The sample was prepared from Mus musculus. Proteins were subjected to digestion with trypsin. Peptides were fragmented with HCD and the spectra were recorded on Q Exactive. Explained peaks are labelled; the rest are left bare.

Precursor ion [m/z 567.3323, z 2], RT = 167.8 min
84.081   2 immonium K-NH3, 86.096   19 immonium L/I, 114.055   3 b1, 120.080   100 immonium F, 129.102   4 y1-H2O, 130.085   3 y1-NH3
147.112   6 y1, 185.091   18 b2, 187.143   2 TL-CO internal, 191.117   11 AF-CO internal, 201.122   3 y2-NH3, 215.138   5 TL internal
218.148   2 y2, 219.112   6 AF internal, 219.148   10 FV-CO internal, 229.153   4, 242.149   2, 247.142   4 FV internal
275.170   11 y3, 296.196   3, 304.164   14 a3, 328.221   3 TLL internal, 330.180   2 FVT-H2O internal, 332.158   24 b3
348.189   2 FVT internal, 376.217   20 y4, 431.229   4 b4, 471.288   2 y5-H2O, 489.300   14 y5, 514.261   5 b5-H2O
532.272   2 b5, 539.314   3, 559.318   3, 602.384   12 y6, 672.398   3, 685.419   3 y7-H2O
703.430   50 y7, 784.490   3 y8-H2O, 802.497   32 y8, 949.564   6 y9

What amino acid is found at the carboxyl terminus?
Lysine (K).

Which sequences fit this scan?
#1 (ac)-AAFVTLLTGAK | very strong

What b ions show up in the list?
b1, b2, b3, b4 and b5.

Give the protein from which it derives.
aldose reductase (Akr1b10, Q8BIV6), residues 2 to 12.

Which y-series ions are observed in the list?
y1, y2, y3, y4, y5, y6, y7, y8 and y9.

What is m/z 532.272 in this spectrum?
Peak m/z 532.272 -> b5: the first 5 residues (AAFVT), charge 1+.